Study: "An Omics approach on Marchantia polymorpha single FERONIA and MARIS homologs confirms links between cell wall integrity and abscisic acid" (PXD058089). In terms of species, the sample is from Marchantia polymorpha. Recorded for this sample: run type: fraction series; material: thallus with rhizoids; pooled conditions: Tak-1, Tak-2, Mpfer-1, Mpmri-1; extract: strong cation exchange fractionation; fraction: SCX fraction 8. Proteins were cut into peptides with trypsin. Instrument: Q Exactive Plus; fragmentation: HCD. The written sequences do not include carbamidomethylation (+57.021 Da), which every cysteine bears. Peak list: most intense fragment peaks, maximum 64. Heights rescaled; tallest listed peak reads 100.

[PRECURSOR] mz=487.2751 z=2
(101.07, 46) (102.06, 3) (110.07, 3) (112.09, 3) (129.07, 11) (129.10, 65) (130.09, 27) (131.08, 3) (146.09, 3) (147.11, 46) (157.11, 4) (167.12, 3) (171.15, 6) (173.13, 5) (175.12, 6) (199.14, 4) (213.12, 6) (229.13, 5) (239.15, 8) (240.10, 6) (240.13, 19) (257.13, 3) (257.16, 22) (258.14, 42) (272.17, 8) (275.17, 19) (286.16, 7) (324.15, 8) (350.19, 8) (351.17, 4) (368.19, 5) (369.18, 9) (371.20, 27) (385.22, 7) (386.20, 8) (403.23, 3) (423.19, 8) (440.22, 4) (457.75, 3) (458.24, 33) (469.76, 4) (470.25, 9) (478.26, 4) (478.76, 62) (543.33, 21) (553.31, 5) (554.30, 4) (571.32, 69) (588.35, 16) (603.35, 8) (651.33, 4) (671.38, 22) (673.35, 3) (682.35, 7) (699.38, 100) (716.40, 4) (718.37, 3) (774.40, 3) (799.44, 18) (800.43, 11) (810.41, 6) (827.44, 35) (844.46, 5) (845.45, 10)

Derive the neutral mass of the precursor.
972.536 Da; that is (m/z − 1.00728) times 2.

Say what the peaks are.
147.11  y1
275.17  y2
403.23  y3
603.35  y5
718.37  y6
371.20  b3
458.24  b4
571.32  b5
286.16  b5^2
699.38  b6
350.19  b6^2
827.44  b7
129.10  y1-H2O
130.09  y1-NH3
257.16  y2-H2O
258.14  y2-NH3
385.22  y3-H2O
386.20  y3-NH3
239.15  b2-NH3
440.22  b4-H2O
553.31  b5-H2O
554.30  b5-NH3
682.35  b6-NH3
810.41  b7-NH3
543.33  a5
671.38  a6
799.44  a7
478.76  precursor-NH3^2
229.13  int. QQ-CO
257.13  int. QQ
101.07  imm. Q
112.09  imm. R-NH3

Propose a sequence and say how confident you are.
RVDSLQQK, confident, 99%

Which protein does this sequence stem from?
E3 UFM1-protein ligase 1 homolog (AXG93_4012s1090, A0A176VJP9), residues 574 to 581 (not unique: other genes encoding it, 1).